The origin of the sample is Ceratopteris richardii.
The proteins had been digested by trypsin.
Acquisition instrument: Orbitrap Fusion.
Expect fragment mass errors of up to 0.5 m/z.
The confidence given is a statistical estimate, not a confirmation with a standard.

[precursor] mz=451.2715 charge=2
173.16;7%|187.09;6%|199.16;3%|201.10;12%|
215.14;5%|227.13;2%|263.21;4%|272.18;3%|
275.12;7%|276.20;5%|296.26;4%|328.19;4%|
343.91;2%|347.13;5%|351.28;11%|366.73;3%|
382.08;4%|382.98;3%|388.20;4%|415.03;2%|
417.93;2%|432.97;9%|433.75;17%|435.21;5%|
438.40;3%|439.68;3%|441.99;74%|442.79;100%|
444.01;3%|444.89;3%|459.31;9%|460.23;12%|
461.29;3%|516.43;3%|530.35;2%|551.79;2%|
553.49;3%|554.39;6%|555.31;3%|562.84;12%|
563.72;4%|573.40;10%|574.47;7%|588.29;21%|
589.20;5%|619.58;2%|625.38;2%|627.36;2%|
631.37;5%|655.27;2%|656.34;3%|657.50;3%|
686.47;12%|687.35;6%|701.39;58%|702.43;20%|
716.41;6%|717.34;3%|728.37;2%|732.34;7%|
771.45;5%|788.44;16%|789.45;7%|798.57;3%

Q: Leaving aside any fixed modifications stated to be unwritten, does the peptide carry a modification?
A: No modifications to list.

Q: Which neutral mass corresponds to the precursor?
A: Computed: 900.528 Da. Method: (m/z − 1.00728) × 2.

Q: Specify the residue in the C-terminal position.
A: K (lysine).

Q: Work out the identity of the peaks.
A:
* 275.12 = y3 +GAK
* 388.20 = y4 +L
* 459.31 = y5 +A
* 588.29 = y6 +E
* 701.39 = y7 +L
* 351.28 = y7++
* 788.44 = y8 +S
* 201.10 = b2 +LS
* 627.36 = b6
* 771.45 = y8-NH3
* 296.26 = b3-H2O
* 173.16 = a2
* 441.99 = precursor-H2O++
* 589.20 = y6 iso1
* 702.43 = y7 iso1
* 789.45 = y8 iso1

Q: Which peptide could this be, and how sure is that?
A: LSLEALGAK
Match confidence: secure

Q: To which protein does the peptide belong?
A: DJ-1/PfpI domain-containing protein (KP509_21G042600, A0A8T2SB93), residues 183 to 191.